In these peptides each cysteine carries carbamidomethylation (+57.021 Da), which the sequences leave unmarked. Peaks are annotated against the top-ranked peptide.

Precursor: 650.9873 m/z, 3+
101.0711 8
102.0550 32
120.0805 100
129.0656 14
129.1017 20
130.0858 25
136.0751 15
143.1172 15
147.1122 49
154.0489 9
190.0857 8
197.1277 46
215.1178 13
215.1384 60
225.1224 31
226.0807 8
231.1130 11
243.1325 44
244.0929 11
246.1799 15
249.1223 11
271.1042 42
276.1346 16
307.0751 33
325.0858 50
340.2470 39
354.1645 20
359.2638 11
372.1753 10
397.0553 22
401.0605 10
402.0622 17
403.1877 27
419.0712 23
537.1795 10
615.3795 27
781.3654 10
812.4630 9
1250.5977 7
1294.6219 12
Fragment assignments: 147.1122 -> y1 +K, 246.1799 -> y2 +V, 359.2638 -> y3 +L, 615.3795 -> y6 +GAQ, 243.1325 -> b2 +EI, 372.1753 -> b3 +E, 129.1017 -> y1-H2O, 130.0858 -> y1-NH3, 812.4630 -> y8-CH4SO, 225.1224 -> b2-H2O, 354.1645 -> b3-H2O, 781.3654 -> b7-H2O, 102.0550 -> a1, 215.1384 -> a2, 129.0656 -> internal GA, 226.0807 -> internal EN-H2O, 244.0929 -> internal EN, 101.0711 -> immonium Q, 120.0805 -> immonium F
Candidates, best first: {"EIELENAFENM(ox)GAQLVK": 0.90}
Molecular formula: C84H135N21O30S; Precursor error: -0.2 ppm; Share of listed intensity explained: 54%; Bond coverage: 6 of 16; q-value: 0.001; Neutral mass: 1949.940 Da

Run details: Enzyme: trypsin. Spectra from Q Exactive. The software merged each recognised isotope cluster into one peak at charge 1.